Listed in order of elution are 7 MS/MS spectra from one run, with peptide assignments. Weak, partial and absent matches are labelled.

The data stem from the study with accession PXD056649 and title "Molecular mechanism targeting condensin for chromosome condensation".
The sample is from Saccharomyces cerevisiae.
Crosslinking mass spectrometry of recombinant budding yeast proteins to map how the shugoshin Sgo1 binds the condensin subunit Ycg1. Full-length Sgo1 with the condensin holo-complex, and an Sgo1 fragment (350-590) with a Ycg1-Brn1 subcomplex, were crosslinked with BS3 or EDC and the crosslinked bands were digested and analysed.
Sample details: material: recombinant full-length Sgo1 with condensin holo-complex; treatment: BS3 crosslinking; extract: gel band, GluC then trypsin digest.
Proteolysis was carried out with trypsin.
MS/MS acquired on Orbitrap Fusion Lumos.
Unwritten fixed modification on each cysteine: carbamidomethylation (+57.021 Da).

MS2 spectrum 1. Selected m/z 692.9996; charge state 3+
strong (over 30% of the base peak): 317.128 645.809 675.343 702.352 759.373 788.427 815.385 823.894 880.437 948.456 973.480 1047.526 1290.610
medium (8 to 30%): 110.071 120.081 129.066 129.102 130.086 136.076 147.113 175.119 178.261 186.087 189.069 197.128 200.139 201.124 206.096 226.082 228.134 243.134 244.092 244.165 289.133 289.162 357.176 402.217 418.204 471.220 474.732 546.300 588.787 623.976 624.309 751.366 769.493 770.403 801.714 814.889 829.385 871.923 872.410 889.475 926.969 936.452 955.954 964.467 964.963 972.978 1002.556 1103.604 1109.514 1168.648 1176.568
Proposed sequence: MGQIENLNEVCLEKENR picked at isotope +1, probability 99%
Bonds covered: 16 of 16 | Species: Saccharomyces cerevisiae
Assigned peaks:
175.12  y1
186.09  internal GQ
189.07  b2
200.14  internal NL-CO
226.08  internal EN-H2O
228.13  internal NL
243.13  internal IE
244.09  internal EN
289.13  a3
289.16  y2
317.13  b3
357.18  internal IEN
418.20  y3
471.22  internal ENLN
474.73  y7(2+)
546.30  y4
588.79  y9(2+)
645.81  y10(2+)
675.34  y5
702.35  y11(2+)
759.37  y12(2+)
788.43  y6
814.89  y13-H2O(2+)
815.39  y13-NH3(2+)
823.89  y13(2+)
871.92  y14-NH3(2+)
880.44  y14(2+)
948.46  y7
964.47  y16-NH3(2+)
964.96  y16-NH3(2+) iso1
972.98  y16(2+)
973.48  y16(2+) iso1
1047.53  y8
1176.57  y9
1290.61  y10

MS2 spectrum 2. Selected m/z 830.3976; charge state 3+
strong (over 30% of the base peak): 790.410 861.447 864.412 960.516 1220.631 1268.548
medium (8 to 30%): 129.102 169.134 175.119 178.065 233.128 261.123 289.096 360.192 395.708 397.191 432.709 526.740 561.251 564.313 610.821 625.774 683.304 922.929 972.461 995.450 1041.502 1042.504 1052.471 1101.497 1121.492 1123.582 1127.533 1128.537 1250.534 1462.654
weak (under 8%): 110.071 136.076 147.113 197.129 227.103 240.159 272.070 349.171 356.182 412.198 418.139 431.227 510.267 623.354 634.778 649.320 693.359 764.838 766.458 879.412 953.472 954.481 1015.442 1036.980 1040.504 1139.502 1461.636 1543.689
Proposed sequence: HVHFQSGAMGSEPYVAPEEFIR picked at isotope +1, probability 99%
Bonds covered: 14 of 21 | Species: Saccharomyces cerevisiae
Assigned peaks:
110.07  H immonium
136.08  Y immonium
175.12  y1
227.10  internal EP
233.13  internal PY-CO
261.12  internal PY
356.18  b3-H2O
360.19  internal PYV
395.71  y6(2+)
397.19  b7(2+)
431.23  y7(2+)
432.71  b8(2+)
526.74  b10(2+)
561.25  b11-H2O(2+)
564.31  y4
610.82  y10(2+)
625.77  b12-H2O(2+)
634.78  b12(2+)
649.32  b5
683.30  b13(2+)
693.36  y5
764.84  b14(2+)
790.41  y6
861.45  y7
864.41  b8
960.52  y8
995.45  b9
1052.47  b10
1121.49  b11-H2O
1123.58  y9
1139.50  b11
1220.63  y10
1250.53  b12-H2O
1268.55  b12

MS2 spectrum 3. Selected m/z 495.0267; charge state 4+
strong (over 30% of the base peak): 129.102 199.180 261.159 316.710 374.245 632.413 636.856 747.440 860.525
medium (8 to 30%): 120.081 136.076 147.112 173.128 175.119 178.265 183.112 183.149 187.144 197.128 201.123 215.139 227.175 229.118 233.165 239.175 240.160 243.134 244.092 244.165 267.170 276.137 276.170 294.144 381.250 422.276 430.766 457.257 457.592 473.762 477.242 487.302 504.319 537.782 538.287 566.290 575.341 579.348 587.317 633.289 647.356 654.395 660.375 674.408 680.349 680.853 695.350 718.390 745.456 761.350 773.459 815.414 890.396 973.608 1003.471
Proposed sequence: M[+15.9949]KELDQELIIDPLFKK picked at isotope +1, probability 99%
Bonds covered: 10 of 15 | Species: Saccharomyces cerevisiae
Assigned peaks:
120.08  F immonium
129.10  y1-H2O
147.11  y1
276.14  b2
316.71  y5(2+)
422.28  y3
430.77  y7(2+)
632.41  y5
633.29  b5
747.44  y6
761.35  b6
860.53  y7
890.40  b7
973.61  y8
1003.47  b8

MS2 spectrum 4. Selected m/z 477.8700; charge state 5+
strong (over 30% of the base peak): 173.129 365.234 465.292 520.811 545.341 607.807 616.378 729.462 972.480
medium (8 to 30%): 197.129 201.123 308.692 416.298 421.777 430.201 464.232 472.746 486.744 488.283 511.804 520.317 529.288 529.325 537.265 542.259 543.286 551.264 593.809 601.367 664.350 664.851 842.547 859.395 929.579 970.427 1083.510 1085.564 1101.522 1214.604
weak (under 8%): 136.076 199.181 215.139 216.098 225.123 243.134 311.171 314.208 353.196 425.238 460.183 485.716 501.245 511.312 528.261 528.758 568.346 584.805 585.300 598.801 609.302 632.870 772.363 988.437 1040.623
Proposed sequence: LSYHKDDLIEIQSILAELRK picked at isotope +1, probability 99%
Bonds covered: 13 of 19 | Species: Saccharomyces cerevisiae
Assigned peaks:
136.08  Y immonium
173.13  a2
201.12  b2
215.14  internal IE-CO
216.10  internal QS
225.12  internal IE-H2O
243.13  internal IE
308.69  y5(2+)
314.21  internal SIL
365.23  y6(2+)
416.30  y3
421.78  y7(2+)
430.20  b7(2+)
465.29  y8(2+)
486.74  b8(2+)
501.25  b4
520.32  y9-H2O(2+)
520.81  y9-NH3(2+)
529.33  y9(2+)
543.29  b9(2+)
545.34  y4
598.80  b10-H2O(2+)
607.81  b10(2+)
616.38  y5
664.35  b11(2+)
664.85  b11(2+) iso1
729.46  y6
842.55  y7
859.40  b7
929.58  y8
972.48  b8
1085.56  b9
1214.60  b10

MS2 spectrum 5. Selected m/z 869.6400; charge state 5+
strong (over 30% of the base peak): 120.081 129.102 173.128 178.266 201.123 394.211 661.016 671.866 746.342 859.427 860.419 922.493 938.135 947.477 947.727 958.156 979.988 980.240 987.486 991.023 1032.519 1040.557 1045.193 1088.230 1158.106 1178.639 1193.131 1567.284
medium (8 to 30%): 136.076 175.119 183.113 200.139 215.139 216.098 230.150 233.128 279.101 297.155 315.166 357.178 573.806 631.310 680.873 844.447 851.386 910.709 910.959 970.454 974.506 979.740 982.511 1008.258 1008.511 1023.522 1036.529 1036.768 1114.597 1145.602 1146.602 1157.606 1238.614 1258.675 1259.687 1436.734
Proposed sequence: unknown

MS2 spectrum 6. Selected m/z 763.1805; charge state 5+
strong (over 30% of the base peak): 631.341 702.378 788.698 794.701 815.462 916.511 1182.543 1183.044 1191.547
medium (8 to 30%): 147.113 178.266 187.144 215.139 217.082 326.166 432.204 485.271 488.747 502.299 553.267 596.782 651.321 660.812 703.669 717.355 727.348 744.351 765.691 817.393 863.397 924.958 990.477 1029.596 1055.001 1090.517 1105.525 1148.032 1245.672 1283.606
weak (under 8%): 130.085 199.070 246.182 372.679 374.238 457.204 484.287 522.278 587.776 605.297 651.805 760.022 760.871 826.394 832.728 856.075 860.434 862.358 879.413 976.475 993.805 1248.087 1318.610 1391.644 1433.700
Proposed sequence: LRDHEPDLESQISKAEMEADSLASELTLAEQQVK picked at isotope +1, probability 99%
Bonds covered: 27 of 33 | Species: Saccharomyces cerevisiae
Assigned peaks:
130.09  y1-NH3
147.11  y1
187.14  internal LT-CO
199.07  internal ES-H2O
215.14  internal LT
217.08  internal ES
246.18  y2
326.17  b5(2+)
374.24  y3
432.20  b7(2+)
457.20  internal AEQQ
484.29  y4-H2O
485.27  y4-NH3
488.75  b8(2+)
502.30  y4
522.28  b4
553.27  b9(2+)
587.78  b10-H2O(2+)
596.78  b10(2+)
631.34  y5
651.32  b5
651.81  b11-H2O(2+)
660.81  b11(2+)
702.38  y6
703.67  b18(3+)
717.36  b12(2+)
727.35  b19(3+)
760.87  b13(2+)
765.69  b20(3+)
794.70  b21(3+)
815.46  y7
856.08  b23(3+)
860.43  b15(2+)
863.40  b7
916.51  y8
924.96  b16(2+)
990.48  b17(2+)
1029.60  y9
1055.00  b18(2+)
1090.52  b19(2+)
1105.53  b9
1148.03  b20(2+)
1182.54  b21-H2O(2+)
1183.04  b21-NH3(2+)
1191.55  b21(2+)
1245.67  y11
1248.09  b22(2+)
1283.61  b23(2+)
1318.61  b24-NH3(2+)
1391.64  b25(2+)
1433.70  b12

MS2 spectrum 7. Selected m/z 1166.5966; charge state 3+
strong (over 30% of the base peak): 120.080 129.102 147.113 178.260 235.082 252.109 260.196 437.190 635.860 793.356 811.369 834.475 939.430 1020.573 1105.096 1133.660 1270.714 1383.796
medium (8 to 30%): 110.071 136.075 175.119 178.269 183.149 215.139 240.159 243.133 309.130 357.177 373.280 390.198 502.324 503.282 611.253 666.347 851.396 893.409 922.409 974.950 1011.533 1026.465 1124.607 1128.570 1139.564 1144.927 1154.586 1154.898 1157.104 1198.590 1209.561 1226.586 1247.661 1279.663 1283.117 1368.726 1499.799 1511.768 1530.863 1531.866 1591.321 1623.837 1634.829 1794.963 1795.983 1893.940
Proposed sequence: NHGQSSSIQSSLM[+15.9949]TNLTYFLHLSVFNAELLK picked at isotope +2, probability 98%
Bonds covered: 19 of 30 | Species: Saccharomyces cerevisiae
Assigned peaks:
110.07  H immonium
120.08  F immonium
129.10  y1-H2O
136.08  Y immonium
147.11  y1
215.14  internal LT
235.08  b2-NH3
243.13  internal EL
252.11  b2
260.20  y2
309.13  b3
373.28  y3
437.19  b4
502.32  y4
611.25  b6
635.86  y11(2+)
793.36  b8-H2O
811.37  b8
834.48  y7
851.40  b16(2+)
893.41  b17-NH3(2+)
922.41  b9-NH3
939.43  b9
974.95  b18-NH3(2+)
1020.57  y9
1026.47  b10
1133.66  y10
1209.56  b12-NH3
1226.59  b12
1270.71  y11
1383.80  y12
1530.86  y13
1531.87  y13 iso1
1794.96  y15